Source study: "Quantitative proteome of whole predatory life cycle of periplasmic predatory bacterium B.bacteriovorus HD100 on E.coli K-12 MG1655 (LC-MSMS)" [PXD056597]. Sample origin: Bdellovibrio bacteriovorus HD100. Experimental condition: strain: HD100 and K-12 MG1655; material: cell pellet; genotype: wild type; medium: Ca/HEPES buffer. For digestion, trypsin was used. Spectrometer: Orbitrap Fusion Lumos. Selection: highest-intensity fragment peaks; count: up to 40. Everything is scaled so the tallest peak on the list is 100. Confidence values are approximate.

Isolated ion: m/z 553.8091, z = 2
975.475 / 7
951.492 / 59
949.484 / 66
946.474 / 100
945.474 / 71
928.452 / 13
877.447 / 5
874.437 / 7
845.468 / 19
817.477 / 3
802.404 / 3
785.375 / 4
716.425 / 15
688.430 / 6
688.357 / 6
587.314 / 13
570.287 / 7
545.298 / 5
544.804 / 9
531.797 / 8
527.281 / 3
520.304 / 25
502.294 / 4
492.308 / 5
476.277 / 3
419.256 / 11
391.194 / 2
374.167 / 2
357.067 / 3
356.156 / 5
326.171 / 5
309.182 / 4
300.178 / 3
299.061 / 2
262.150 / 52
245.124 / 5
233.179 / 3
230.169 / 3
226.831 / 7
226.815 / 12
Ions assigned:
245.12 → y_2-NH3+
262.15 → y_2+
326.17 → int. PVE
374.17 → y_3-NH3+
391.19 → y_3+
419.26 → b_1+
492.31 → a_2+
502.29 → b_2-H2O+
520.30 → b_2+
544.80 → parent-H2O++
545.30 → parent-NH3++
570.29 → y_5-NH3+
587.31 → y_5+
688.36 → y_6+
688.43 → a_4+
716.43 → b_4+
817.48 → a_5+
845.47 → b_5+
Likeliest peptide: (tmtpro)-NTPVESR (0.95)
Modified residues: a TMTpro tag on the N-terminus; Monoisotopic mass: 1105.6052 Da; Intensity explained: 33%; Backbone bonds with an ion: 4 of 6; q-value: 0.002; Protein match: PorV/PorQ family protein (Bd3145, Q6MIL0); Residues: 377-383; Measured neutral mass: 1105.604 Da; Order not fixed by the main ion series: P3-V4, S6-R7